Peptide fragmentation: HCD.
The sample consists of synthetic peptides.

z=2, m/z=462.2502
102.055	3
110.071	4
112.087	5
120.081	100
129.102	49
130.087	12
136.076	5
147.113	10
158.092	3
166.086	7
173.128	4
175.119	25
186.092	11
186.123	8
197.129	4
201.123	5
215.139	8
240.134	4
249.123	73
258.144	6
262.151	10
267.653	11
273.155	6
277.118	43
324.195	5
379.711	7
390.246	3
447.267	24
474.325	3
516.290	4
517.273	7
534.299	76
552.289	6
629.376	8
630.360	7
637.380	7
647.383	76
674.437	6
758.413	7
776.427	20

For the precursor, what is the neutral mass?
In daltons, 922.486, from (m/z − 1.00728) × 2.

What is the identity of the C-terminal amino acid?
R, arginine.

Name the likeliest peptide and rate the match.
{"FELSGKSR": "very high"}

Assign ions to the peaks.
102.055: immonium E, 112.087: immonium R-NH3, 120.081: immonium F, 158.092: y1-NH3, 173.128: internal-LS-CO, 175.119: y1, 186.123: internal-GK, 201.123: internal-LS, 240.134: internal-LSG-H2O, 249.123: a2, 258.144: internal-LSG, 262.151: y2, 267.653: y5^2, 273.155: internal-SGK, 277.118: b2, 324.195: y6^2, 379.711: y7-H2O^2, 390.246: y3, 447.267: y4, 516.290: y5-H2O, 517.273: y5-NH3, 534.299: y5, 629.376: y6-H2O, 630.360: y6-NH3, 647.383: y6, 758.413: y7-H2O, 776.427: y7

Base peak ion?
The signal at m/z 120.081 is annotated immonium F: the immonium ion of phenylalanine.

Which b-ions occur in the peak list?
b2.

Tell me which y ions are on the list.
y1, y2, y3, y4, y5, y6 and y7.